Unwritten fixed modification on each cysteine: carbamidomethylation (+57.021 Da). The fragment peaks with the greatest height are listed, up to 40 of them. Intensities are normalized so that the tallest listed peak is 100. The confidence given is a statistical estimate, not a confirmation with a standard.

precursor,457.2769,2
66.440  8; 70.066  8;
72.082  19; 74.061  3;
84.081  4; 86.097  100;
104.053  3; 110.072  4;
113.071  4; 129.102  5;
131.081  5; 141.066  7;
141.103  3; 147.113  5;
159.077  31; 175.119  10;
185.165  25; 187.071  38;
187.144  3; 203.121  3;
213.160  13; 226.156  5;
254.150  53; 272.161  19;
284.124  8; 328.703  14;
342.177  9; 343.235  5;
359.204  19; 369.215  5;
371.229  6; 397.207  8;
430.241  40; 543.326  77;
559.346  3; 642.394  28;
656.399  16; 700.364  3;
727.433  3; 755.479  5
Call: GTLVLAPSR
How sure: very high
Formula: C40H72N12O12
Theoretical neutral mass: 912.5393 Da
Mass error: -0.0 ppm
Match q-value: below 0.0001
Protein: Glycine oxidase (Pden_0041, A1AY14)
Observed mass: 912.539 Da
Stretches of unproven order: G1-T2, P7-S8
Fragment ions:
70.07 → imm. P
72.08 → imm. V
74.06 → imm. T
86.10 → imm. L/I
131.08 → a2
141.07 → b2-H2O
159.08 → b2
175.12 → y1
185.17 → int LV-CO
213.16 → int LV
254.15 → b3-H2O
272.16 → b3
342.18 → y3-NH3
343.24 → a4
359.20 → y3
369.22 → int LAPS
371.23 → b4
430.24 → y4
543.33 → y5
642.39 → y6
755.48 → y7

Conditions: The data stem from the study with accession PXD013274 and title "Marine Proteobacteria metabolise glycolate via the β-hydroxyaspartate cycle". organism=Paracoccus denitrificans PD1222. Conditions of this sample: strain: PD1222; material: cells; time: mid-exponential phase; extract: SDS lysate, tryptic peptides (SP3). Protease: trypsin. These spectra were measured on Q Exactive.